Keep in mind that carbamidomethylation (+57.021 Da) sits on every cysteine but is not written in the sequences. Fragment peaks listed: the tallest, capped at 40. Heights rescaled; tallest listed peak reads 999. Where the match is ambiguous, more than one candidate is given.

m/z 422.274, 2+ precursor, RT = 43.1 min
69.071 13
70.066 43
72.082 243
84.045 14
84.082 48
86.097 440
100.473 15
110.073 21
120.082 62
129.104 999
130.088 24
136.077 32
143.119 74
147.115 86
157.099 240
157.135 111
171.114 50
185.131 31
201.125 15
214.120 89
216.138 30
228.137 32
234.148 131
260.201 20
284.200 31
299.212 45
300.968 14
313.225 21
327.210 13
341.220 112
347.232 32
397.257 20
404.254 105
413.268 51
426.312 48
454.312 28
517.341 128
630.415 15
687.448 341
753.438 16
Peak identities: y1 +K at 147.115; y2 +S at 234.148; y3 +I at 347.232; y4 +G at 404.254; y5 +L at 517.341; y6 +L at 630.415; y7 +G at 687.448; b2 +GV at 157.099; b3 +G at 214.120; b4 +L at 327.210; y1-NH3 at 130.088; y2-H2O at 216.138; a2 at 129.104; a4 at 299.212; p-H2O++ at 413.268; internal-GL-CO at 143.119; internal-GL at 171.114; internal-IS at 201.125; internal-GLL at 284.200; internal-GLLG at 341.220; imm(V) at 72.082; imm(K-NH3) at 84.082; imm(L/I) at 86.097
Plausible peptides:
1) GVGLLGISK (confidence 99%)
Chemical formula: C38H70N10O11; Calculated monoisotopic mass: 842.5226 Da; Intensity explained: 86%; Backbone bonds with an ion: 7 of 8; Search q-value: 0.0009; Specificity: one end was not made by the enzyme

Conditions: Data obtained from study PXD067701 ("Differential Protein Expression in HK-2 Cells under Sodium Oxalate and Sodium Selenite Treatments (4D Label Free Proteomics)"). The sample was sourced from Homo sapiens. Sample details: strain: HK-2; material: cells. The protein sample was treated with trypsin for digestion. MS2 spectra: HCD, acquired on Q Exactive.